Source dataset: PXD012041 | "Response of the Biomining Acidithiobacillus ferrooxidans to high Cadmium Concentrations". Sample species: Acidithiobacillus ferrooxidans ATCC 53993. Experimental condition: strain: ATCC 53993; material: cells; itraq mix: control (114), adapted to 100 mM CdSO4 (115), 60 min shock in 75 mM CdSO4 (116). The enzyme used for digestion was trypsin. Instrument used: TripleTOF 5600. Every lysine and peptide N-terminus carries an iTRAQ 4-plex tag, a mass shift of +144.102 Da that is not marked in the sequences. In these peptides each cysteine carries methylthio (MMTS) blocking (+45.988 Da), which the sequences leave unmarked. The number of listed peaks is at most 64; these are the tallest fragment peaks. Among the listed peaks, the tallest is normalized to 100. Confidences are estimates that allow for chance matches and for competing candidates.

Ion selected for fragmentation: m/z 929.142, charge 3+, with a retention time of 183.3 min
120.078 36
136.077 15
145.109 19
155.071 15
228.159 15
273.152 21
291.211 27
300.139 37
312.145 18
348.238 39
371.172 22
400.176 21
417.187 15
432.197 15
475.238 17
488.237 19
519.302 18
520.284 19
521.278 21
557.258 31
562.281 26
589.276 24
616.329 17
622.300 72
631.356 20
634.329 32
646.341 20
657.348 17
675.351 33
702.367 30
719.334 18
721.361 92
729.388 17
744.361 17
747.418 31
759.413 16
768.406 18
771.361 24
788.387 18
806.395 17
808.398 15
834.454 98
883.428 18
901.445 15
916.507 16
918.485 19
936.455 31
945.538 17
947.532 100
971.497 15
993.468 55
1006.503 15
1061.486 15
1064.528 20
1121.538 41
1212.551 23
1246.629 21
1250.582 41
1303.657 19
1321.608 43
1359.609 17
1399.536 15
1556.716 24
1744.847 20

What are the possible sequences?
QYADVILPMAAFAEGAGSFINNEGR
Posterior probability: 99%
Other candidates: n/a

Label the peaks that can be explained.
- immonium F, 120.078
- immonium Y, 136.077
- tag ion, 145.109
- internal PMA, 300.139
- y9-H2O(2+), 488.237
- y5, 589.276
- b4, 622.300
- y6, 702.367
- b5, 721.361
- b6, 834.454
- y8, 936.455
- b7, 947.532
- y9, 993.468
- y10, 1064.528
- y11, 1121.538
- y12, 1250.582
- y13, 1321.608

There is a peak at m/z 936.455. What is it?
m/z 936.455 is assigned as y8, that is, the last 8 residues (SFINNEGR), charge 1+.

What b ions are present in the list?
b4, b5, b6 and b7.

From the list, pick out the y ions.
y5, y6, y8, y9, y10, y11, y12 and y13.